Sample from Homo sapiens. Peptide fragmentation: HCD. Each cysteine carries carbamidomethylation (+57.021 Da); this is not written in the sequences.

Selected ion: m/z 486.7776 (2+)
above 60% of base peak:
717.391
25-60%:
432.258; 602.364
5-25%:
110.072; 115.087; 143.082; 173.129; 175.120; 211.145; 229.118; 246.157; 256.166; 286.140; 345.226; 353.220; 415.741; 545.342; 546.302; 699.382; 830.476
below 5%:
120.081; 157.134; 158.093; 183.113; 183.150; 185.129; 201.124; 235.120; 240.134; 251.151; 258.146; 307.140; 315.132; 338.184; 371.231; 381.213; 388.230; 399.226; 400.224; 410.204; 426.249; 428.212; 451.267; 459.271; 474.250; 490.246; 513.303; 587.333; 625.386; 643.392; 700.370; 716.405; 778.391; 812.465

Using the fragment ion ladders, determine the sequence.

The precursor's neutral mass is 971.541 Da, given m/z 486.7776 and charge 2+.

Beginning at water plus a proton (19.018), read the y ions from the C-terminus:
y1 175.120: +156.102 = R
y2 246.157: +71.037 = A
y3 345.226: +99.069 = V
y4 432.258: +87.032 = S
y5 545.342: +113.084 = L/I
y6 602.364: +57.022 = G
y7 717.391: +115.027 = perhaps D
y8 830.476: +113.085 = L/I
Step from the last y ion to MH+: 142.07 = perhaps A + A

For the b series, read from the N-terminus and start from a proton (1.007):
b2 143.082: +142.075 = perhaps A + A
b3 256.166: +113.084 = L/I
b5 428.212: +172.046 = perhaps D + G (order unknown)

Partial sequence: [gap 142.075]L[gap 115.027]GLSVAR. I and L are not distinguished.

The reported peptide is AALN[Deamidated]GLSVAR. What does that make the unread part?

142.075 Da is AA, whose residues add up to 142.074.
115.027 Da is N[Deamidated], whose residues add up to 115.027.
Its calculated mass is 971.540 Da, and the precursor gives 971.541.

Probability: 99%
Marked peaks: [(115.087, "a2"), (143.082, "b2"), (157.134, "int(AL-28)"), (158.093, "y1-17"), (173.129, "int(LS-28)"), (175.120, "y1"), (183.113, "int(LS-18)"), (185.129, "int(AL)"), (201.124, "int(LS)"), (229.118, "int(LN[Deamidated])"), (240.134, "int(GLS-18)"), (246.157, "y2"), (256.166, "b3"), (258.146, "int(GLS)"), (286.140, "int(LN[Deamidated]G)"), (345.226, "y3"), (371.231, "int(LSVA)"), (399.226, "int(LN[Deamidated]GL)"), (400.224, "a5"), (410.204, "b5-18"), (415.741, "y8^2"), (428.212, "b5"), (432.258, "y4"), (545.342, "y5"), (602.364, "y6"), (699.382, "y7-18"), (700.370, "y7-17"), (717.391, "y7"), (812.465, "y8-18"), (830.476, "y8")]